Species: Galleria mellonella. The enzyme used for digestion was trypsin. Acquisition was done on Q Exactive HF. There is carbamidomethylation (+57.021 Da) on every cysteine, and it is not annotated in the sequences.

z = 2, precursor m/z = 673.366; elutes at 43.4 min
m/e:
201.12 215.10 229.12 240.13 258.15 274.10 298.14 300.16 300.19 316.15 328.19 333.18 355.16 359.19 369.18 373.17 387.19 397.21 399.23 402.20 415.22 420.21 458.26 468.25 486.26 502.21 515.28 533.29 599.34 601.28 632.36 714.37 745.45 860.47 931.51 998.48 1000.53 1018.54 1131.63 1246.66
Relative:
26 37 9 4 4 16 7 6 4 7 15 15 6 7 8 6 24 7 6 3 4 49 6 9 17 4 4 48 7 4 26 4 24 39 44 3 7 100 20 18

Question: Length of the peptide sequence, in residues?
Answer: 13 residues in total.

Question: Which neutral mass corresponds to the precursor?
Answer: Neutral mass: 1344.717 Da; formula: (m/z − 1.00728) × 2.

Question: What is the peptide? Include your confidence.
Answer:
1. VDISADLVLSGEK (confidence 99%)

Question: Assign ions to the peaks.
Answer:
y3 333.18
y4 420.21
y5 533.29
y6 632.36
y7 745.45
y8 860.47
y9 931.51
y10 1018.54
y11 1131.63
y12 1246.66
b2 215.10
b3 328.19
b4 415.22
b5 486.26
b6 601.28
b7 714.37
y2-H2O 258.15
y3-NH3 316.15
y4-H2O 402.20
y5-H2O 515.28
y10-H2O 1000.53
b4-H2O 397.21
b5-H2O 468.25
a3 300.19
a5 458.26
internal-IS 201.12
internal-DI 229.12
internal-SAD 274.10
internal-ADL 300.16
internal-DISA 387.19
internal-ADLV 399.23

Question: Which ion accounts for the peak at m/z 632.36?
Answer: Identity of m/z 632.36: y6 - the last 6 residues (VLSGEK), charge 1+.

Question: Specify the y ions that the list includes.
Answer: y3, y4, y5, y6, y7, y8, y9, y10, y11 and y12.

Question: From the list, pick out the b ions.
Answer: b2, b3, b4, b5, b6 and b7.

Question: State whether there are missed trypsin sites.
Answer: Missed sites: 0.